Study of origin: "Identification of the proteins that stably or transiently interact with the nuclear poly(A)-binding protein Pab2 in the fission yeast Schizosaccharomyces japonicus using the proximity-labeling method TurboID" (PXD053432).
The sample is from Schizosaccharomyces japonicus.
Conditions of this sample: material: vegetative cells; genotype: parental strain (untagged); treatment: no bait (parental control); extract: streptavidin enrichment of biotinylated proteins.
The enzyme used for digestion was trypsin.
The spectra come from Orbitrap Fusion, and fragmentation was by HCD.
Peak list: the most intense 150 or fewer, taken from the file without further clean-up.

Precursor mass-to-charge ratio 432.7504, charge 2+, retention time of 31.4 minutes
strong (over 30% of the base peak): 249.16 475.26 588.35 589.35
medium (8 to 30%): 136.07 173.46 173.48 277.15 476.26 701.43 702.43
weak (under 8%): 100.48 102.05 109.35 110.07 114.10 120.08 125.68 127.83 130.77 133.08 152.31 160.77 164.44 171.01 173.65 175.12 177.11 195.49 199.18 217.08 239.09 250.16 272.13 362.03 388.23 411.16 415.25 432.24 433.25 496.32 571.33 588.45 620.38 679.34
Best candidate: YLISVNR
ID confidence: 0.99
Formula: C39H65N11O11
Calculated monoisotopic mass: 863.4865 Da
Precursor error: -0.3 ppm
Explained intensity: 78%
Cleavages seen: 5 of 6
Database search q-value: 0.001
Species: Schizosaccharomyces japonicus
Matched peaks:
* 136.07 = Y immonium
* 175.12 = y1
* 249.16 = a2
* 250.16 = a2 isotope
* 272.13 = y2-NH3
* 277.15 = b2
* 388.23 = y3
* 475.26 = y4
* 476.26 = y4 isotope
* 571.33 = y5-NH3
* 588.35 = y5
* 589.35 = y5 isotope
* 701.43 = y6
* 702.43 = y6 isotope